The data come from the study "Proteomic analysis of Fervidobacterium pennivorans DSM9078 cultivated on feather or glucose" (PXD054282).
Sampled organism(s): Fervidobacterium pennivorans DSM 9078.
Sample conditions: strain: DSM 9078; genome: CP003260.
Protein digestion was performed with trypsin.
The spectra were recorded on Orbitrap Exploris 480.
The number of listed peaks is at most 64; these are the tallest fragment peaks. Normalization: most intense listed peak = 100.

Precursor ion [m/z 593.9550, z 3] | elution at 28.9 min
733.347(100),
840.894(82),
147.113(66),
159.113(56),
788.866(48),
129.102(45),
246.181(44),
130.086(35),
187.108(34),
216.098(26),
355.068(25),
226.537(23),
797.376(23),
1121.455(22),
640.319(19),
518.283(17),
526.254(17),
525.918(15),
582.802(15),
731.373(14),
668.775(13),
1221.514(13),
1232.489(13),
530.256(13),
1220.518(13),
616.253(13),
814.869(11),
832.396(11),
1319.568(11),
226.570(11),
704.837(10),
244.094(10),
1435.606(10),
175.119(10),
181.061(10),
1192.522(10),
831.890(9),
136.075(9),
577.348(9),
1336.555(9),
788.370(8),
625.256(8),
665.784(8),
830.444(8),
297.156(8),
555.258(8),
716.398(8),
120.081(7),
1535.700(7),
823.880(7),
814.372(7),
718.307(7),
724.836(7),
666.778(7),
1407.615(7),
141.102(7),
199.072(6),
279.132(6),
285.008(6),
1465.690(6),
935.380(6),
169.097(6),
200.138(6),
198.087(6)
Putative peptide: VSQGEDEYRGAENVVK
Certainty: 99%
Chemical formula: C74H118N22O29 | Theoretical neutral mass: 1778.8435 Da | Precursor mass error: -0.2 ppm | Intensity explained: 68% | Bonds covered: 12 of 15 | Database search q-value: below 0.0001 | Taxon: Fervidobacterium pennivorans | Observed mass: 1778.843 Da
Interpreted peaks:
  129.102 y1-18
  130.086 y1-17
  136.075 immonium Y
  147.113 y1
  159.113 a2
  169.097 b2-18
  187.108 b2
  198.087 SQ-18 internal
  216.098 SQ internal
  244.094 EN internal
  246.181 y2
  297.156 b3-18
  518.283 y9^2+
  582.802 y10^2+
  616.253 b6
  640.319 y11^2+
  704.837 y12^2+
  716.398 y7
  718.307 b13^2+
  724.836 y13-17^2+
  733.347 y13^2+
  788.370 y14-18^2+
  788.866 y14-17^2+
  797.376 y14^2+
  831.890 y15-18^2+
  832.396 y15-18^2+ 13C
  840.894 y15^2+
  1192.522 b11
  1407.615 a13
  1435.606 b13
  1465.690 y13